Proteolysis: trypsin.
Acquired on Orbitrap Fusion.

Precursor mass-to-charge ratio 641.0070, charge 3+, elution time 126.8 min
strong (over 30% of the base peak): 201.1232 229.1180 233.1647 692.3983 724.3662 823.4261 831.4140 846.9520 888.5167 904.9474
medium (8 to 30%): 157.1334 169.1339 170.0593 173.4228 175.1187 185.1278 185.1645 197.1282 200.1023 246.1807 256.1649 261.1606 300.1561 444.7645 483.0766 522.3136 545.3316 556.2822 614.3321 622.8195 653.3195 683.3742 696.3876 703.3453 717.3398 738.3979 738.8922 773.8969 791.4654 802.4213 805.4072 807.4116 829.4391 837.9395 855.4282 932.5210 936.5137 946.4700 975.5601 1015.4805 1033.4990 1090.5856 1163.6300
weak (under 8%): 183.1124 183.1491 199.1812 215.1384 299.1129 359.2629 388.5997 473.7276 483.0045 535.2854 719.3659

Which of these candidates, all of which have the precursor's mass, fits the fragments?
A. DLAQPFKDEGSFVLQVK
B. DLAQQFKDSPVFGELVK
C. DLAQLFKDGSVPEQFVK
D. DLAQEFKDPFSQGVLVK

Candidate B: DLAQQFKDSPVFGELVK.

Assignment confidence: 99%
Labelled peaks: internal-LA-CO at 157.13, internal-PV-CO at 169.13, internal-LA at 185.13, internal-PV at 197.13, internal-AQ at 200.10, a2 at 201.12, b2 at 229.12, y2 at 246.18, b3 at 300.16, y3 at 359.26, y8²⁺ at 444.76, b8²⁺ at 473.73, y5 at 545.33, b5 at 556.28, y12²⁺ at 683.37, y6 at 692.40, b6 at 703.35, y13-H2O²⁺ at 738.40, y13-NH3²⁺ at 738.89, y7 at 791.47, y14-H2O²⁺ at 802.42, y15-H2O²⁺ at 837.94, y15²⁺ at 846.95, y8 at 888.52, b8 at 946.47, y9 at 975.56, b9-H2O at 1015.48, b9 at 1033.50, y10 at 1090.59